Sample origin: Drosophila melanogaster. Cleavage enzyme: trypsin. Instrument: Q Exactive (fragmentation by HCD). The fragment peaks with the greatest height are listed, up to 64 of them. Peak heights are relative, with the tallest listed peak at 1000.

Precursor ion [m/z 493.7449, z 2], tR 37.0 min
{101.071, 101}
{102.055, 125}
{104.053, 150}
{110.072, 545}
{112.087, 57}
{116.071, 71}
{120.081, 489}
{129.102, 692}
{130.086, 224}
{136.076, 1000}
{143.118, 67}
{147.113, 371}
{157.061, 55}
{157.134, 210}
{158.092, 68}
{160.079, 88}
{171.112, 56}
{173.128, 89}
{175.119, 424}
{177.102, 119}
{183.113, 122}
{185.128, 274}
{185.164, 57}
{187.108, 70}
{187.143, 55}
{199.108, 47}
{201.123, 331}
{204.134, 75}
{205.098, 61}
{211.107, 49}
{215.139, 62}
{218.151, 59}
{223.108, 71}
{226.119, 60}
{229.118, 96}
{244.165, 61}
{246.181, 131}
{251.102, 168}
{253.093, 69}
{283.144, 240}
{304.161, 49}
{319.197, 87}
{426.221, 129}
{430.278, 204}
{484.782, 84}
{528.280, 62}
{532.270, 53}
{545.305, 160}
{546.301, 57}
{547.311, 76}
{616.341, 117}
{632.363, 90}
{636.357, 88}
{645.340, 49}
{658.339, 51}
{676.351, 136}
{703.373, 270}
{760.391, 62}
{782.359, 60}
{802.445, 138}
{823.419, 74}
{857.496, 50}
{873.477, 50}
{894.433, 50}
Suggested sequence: YFEVETAK
Probability: 99%
Other candidates: nothing close
Modified residues: none; Monoisotopic mass: 985.4757 Da; Precursor error: -0.4 ppm; Bonds covered: 6 of 7; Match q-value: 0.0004; Source protein: Oxygen-dependent coproporphyrinogen-III oxidase (Coprox, Q9V3D2); Location: 200-207; Order not fixed by the main ion series: V4-E5
Peak assignments: 102.055 [immonium E] | 120.081 [immonium F] | 129.102 [y1-H2O] | 130.086 [y1-NH3] | 136.076 [immonium Y] | 147.113 [y1] | 201.123 [y2-NH3] | 218.151 [y2] | 283.144 [a2] | 319.197 [y3] | 547.311 [y5] | 658.339 [y6-H2O] | 676.351 [y6] | 823.419 [y7]